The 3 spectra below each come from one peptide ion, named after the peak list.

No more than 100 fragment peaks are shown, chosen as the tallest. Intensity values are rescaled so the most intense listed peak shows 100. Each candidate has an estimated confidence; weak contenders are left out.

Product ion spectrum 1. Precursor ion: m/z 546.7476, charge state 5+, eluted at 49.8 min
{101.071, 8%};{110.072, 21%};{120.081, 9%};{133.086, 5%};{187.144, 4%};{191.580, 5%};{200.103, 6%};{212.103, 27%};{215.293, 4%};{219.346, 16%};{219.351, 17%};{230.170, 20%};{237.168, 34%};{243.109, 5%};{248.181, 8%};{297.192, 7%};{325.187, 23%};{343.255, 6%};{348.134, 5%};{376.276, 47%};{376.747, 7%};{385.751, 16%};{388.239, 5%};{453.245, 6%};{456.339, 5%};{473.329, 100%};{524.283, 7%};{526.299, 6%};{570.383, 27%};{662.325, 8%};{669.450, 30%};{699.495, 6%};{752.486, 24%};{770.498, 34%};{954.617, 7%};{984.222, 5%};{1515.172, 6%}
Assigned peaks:
* 473.329 = y2
* 376.276 = y1
* 237.168 = y2++
* 770.498 = b6
* 669.450 = b5
* 570.383 = b4
* 212.103 = internal PN
* 752.486 = b6-H2O
* 325.187 = internal LPN
* 230.170 = tag ion
* 101.071 = Imm-Q
* 954.617 = b8
* 524.283 = internal PNIQA
* 699.495 = y4
* 453.245 = internal PNIQ
* 343.255 = b1
* 200.103 = internal AQ
* 243.109 = internal QGG
* 456.339 = b2
Assignment: [TMT6plex]-LLGGVTIAQGGVLPNIQAVLLPK[TMT6plex] (prob. 90%)
Monoisotopic mass: 2728.6985 Da
Matched intensity: 73%
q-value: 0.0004

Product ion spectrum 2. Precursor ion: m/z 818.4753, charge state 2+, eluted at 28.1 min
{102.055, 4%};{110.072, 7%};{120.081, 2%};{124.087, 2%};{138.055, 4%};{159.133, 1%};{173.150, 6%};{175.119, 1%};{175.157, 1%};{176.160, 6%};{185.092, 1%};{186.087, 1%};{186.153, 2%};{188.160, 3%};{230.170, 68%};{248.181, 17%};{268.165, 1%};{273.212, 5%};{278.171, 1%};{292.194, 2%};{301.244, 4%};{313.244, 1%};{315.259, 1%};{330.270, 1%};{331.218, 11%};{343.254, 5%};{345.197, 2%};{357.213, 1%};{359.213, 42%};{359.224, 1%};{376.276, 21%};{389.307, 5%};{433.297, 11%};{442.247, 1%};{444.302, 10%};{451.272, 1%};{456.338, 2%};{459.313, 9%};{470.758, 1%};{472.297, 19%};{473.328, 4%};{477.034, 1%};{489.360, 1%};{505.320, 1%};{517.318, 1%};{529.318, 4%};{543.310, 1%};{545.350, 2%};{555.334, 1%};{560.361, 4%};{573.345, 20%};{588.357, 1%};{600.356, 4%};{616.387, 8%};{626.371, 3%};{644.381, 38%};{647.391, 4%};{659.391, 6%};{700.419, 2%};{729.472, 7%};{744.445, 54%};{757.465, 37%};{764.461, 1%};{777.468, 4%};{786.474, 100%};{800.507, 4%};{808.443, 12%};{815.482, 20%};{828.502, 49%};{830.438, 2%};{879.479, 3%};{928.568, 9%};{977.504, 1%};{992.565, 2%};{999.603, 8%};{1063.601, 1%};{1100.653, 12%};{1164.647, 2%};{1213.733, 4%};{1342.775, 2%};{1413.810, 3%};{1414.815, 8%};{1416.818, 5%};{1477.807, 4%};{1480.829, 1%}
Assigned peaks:
* 786.474 = parent-CH4SO++
* 230.170 = tag ion
* 744.445 = y5-CH4SO
* 828.502 = b6
* 359.213 = b1
* 644.381 = b4
* 757.465 = b5
* 376.276 = y1
* 573.345 = b3
* 815.482 = y6-CH4SO
* 472.297 = b2
* 808.443 = y5
* 1100.653 = y9-CH4SO
* 331.218 = a1
* 444.302 = a2
* 459.313 = y2-CH4SO
* 928.568 = y7-CH4SO
* 616.387 = a4
* 999.603 = y8-CH4SO
* 729.472 = a5
* 560.361 = y3-CH4SO
* 1213.733 = y10-CH4SO
* 102.055 = Imm-E
* 647.391 = y4-CH4SO
* 800.507 = a6
* 879.479 = y6
* 626.371 = b4-H2O
* 992.565 = y7
* 545.350 = a3
* 1164.647 = y9
* 555.334 = b3-H2O
* 357.213 = internal TALA
* 1063.601 = y8
Assignment: [TMT6plex]-EITALAPSTM[Oxidation]K[TMT6plex] (prob. 99%)
Monoisotopic mass: 1634.9319 Da
Matched intensity: 79%
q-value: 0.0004

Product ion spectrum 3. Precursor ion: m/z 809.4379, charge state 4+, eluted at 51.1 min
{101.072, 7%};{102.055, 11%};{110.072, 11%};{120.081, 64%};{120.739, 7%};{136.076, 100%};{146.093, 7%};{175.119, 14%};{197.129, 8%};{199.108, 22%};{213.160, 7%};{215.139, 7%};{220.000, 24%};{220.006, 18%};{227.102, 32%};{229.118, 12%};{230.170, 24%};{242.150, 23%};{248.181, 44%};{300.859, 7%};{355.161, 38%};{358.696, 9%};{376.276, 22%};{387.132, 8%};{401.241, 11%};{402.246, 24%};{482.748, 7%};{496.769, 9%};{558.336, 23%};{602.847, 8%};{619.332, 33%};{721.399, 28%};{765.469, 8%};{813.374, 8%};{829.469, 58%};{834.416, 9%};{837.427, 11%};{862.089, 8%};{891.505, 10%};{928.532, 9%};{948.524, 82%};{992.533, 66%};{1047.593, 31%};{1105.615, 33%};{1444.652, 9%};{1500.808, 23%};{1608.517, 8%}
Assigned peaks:
* 136.076 = Imm-Y
* 948.524 = y9
* 992.533 = b6
* 829.469 = b5
* 355.161 = internal PEQ
* 619.332 = b3
* 1105.615 = b7
* 227.102 = internal EP
* 1047.593 = y10
* 721.399 = y6
* 230.170 = tag ion
* 402.246 = y3
* 558.336 = y5
* 1500.808 = y14
* 242.150 = internal IQ
* 199.108 = internal EP-CO
* 175.119 = y1
* 229.118 = internal VE
* 102.055 = Imm-E
* 891.505 = y8
* 928.532 = b6-CH4SO
* 765.469 = b5-CH4SO
* 387.132 = internal C[Carbamidomethyl]PE
* 213.160 = internal LV
* 101.072 = Imm-Q
Assignment: [TMT6plex]-LM[Oxidation]EPIYLVEIQC[Carbamidomethyl]PEQVVGGIYGVLNR (prob. 90%)
Monoisotopic mass: 3233.7031 Da
Matched intensity: 70%
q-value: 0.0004
Protein: Elongation factor 2 (EEF2, P13639)

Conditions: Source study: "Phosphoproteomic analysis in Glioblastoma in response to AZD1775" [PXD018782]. The sample was prepared from Homo sapiens. Proteins were digested with trypsin. Fragmentation used: HCD.